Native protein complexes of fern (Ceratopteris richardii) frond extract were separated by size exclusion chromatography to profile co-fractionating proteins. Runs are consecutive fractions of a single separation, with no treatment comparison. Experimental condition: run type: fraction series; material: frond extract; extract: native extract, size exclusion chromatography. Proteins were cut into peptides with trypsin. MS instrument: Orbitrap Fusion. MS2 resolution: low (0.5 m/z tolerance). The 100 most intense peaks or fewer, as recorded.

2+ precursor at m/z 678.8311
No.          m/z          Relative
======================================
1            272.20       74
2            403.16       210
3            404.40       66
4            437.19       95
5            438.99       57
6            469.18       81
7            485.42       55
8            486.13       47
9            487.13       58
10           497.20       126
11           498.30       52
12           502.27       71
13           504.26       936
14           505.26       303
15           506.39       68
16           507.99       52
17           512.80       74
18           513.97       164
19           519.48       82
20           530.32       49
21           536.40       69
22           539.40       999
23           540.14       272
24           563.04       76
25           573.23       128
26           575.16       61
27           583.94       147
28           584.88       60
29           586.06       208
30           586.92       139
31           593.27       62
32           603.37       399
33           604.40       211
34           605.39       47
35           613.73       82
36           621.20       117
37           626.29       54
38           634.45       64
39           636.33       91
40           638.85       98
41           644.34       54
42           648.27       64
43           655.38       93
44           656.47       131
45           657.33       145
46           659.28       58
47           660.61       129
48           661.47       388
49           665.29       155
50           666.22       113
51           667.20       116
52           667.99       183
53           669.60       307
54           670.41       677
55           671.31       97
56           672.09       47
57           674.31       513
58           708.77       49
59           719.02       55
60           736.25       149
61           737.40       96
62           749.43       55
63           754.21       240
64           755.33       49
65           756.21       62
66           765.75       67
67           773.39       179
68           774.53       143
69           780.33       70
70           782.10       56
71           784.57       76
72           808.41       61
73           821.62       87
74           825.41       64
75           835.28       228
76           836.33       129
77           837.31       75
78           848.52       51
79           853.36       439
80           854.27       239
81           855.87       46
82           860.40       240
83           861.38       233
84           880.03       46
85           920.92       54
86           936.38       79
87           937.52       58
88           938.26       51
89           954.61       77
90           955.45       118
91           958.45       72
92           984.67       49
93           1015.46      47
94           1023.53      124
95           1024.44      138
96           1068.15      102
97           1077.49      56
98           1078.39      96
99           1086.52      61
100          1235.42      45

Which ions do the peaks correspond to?
y3 = 403.16; y4 = 504.26; y5 = 603.37; y6 = 674.31; y7 = 773.39; y8 = 860.40; y9 = 1023.53; b4 = 497.20; b7 = 754.21; b8 = 853.36; y4-H2O = 486.13; y4-NH3 = 487.13; y6-NH3 = 657.33; b6-H2O = 665.29; b7-H2O = 736.25; b8-H2O = 835.28; b9-H2O = 936.38; a4 = 469.18; a8 = 825.41; prec-H2O²⁺ = 669.60; b4 isotope = 498.30; y4 isotope = 505.26; y5 isotope = 604.40; b8-H2O isotope = 836.33; b8 isotope = 854.27; b9-H2O isotope = 937.52

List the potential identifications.
GEFYSVAVTNNR
Reliability: firm, 99%

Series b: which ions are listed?
b4, b7 and b8.